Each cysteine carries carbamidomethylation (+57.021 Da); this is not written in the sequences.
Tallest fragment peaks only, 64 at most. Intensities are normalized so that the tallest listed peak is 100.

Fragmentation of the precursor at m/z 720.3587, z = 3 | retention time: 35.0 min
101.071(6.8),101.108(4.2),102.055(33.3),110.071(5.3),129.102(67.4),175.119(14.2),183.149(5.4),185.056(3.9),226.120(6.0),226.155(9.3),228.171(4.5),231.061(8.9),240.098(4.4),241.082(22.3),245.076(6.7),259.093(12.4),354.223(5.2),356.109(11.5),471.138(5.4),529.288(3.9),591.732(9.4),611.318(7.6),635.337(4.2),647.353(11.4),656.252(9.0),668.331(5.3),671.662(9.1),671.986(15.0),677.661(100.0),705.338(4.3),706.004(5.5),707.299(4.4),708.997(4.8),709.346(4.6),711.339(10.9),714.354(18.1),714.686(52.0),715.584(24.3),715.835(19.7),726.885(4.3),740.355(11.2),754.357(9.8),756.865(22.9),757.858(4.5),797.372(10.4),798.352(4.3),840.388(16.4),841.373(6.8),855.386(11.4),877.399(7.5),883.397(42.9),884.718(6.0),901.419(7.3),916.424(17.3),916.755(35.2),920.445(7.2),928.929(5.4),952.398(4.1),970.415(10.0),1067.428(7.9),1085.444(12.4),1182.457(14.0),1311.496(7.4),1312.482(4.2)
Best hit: YREEELHNLRGDGTGERK
ID confidence: low
Other contenders: n/a
Observed mass: 2158.054 Da
Fragment assignments: 647.353: y6; 726.885: y13++; 920.445: y16++ +EEE; 707.299: b5; 756.865: b12++; 928.929: b16++; 129.102: y1-H2O; 714.354: p-H2O+++; 714.686: p-NH3+++; 101.108: imm(K); 102.055: imm(E); 110.071: imm(H)

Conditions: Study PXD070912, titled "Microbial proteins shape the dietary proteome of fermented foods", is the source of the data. The sample: material: tempeh; extract: SDS lysate, S-Trap tryptic peptides. The protease used was trypsin. The spectra come from Orbitrap Exploris 480, and fragmentation was by HCD.